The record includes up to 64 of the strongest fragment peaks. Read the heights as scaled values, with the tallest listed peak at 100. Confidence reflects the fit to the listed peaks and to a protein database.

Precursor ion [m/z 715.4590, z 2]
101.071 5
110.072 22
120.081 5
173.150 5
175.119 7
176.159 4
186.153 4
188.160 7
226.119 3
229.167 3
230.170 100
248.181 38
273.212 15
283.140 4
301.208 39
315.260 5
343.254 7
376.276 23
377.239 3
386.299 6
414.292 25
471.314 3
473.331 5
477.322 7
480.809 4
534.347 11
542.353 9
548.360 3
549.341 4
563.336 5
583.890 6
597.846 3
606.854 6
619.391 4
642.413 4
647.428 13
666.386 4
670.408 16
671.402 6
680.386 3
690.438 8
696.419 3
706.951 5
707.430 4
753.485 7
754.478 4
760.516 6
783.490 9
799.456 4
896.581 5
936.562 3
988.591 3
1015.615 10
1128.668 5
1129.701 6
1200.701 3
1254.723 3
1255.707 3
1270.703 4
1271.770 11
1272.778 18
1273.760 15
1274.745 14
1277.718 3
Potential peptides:
#1 [TMT6plex]-ALQQILGTK[TMT6plex] | 99%
Elemental formula: C59[13C]8H118N14[15N]2O17 | Theoretical neutral mass: 1428.9070 Da | Matched intensity: 51% | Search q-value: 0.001 | From protein: Periostin (POSTN, Q15063) | Location: 45-53 | Protein's organism: Homo sapiens | Peptide ends: one end was not made by the enzyme | Order taken from the database: none
Explained peaks:
376.276,y1
477.322,y2
534.347,y3
647.428,y4
760.516,y5
1129.701,y8
301.208,b1
414.292,b2
542.353,b3
670.408,b4
783.490,b5
896.581,b6
936.562,b7-NH3
273.212,a1
386.299,a2
642.413,a4
706.951,prec-NH3^2
101.071,Q immonium
230.170,tag ion

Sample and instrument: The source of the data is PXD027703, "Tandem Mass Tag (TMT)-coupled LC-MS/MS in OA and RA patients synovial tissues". The analysed material came from Homo sapiens. Conditions of this sample: run type: fraction series; material: synovial tissue; mixed groups: rheumatoid arthritis pools and osteoarthritis pools; extract: high pH reversed-phase peptide fraction. The peptides result from digestion with trypsin. Instrument: Q Exactive (fragmentation by HCD).